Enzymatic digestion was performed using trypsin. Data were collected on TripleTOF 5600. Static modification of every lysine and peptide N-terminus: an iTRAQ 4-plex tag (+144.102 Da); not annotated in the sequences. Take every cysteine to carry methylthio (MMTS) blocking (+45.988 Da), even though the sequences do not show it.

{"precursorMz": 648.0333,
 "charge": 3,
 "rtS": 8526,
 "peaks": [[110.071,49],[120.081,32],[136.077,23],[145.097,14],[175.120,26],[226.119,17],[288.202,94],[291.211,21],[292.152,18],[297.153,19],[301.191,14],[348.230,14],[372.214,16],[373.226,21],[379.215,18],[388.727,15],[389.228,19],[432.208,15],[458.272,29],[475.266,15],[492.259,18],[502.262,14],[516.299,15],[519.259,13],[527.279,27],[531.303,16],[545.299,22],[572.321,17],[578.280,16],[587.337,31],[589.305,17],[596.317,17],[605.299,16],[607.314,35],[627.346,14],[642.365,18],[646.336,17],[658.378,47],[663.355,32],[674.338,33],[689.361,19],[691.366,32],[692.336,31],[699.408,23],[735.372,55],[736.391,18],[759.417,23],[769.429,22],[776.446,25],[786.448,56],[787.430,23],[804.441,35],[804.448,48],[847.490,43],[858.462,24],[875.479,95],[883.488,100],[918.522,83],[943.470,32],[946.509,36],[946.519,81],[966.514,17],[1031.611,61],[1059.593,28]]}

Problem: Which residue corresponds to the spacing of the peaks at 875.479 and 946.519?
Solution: For a gap of 71.040, the match is alanine (A), with residue mass 71.037.

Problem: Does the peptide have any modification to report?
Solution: Modifications to report: none.

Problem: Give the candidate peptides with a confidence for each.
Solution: NREFLAALPQALADLR [0.98]

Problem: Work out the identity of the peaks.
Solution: 120.08 -> immonium F | 175.12 -> y(1) | 226.12 -> int(PQ) | 288.20 -> y(2) | 297.15 -> int(PQA) | 516.30 -> a(3) | 527.28 -> b(3)-NH3 | 642.37 -> p-NH3+++ | 658.38 -> y(6) | 674.34 -> b(4)-NH3 | 691.37 -> b(4) | 769.43 -> y(7)-NH3 | 776.45 -> a(5) | 786.45 -> y(7) | 787.43 -> b(5)-NH3 | 804.45 -> b(5) | 847.49 -> a(6) | 858.46 -> b(6)-NH3 | 875.48 -> b(6) | 883.49 -> y(8) | 918.52 -> a(7) | 946.52 -> b(7) | 1031.61 -> a(8) | 1059.59 -> b(8)

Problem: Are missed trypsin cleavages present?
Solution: Missed after R2; count 1.

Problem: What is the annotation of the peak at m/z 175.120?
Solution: m/z: 175.120 | Ion: y(1) | Description: the last residue (R), charge 1+

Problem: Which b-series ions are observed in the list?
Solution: b4, b5, b6, b7 and b8.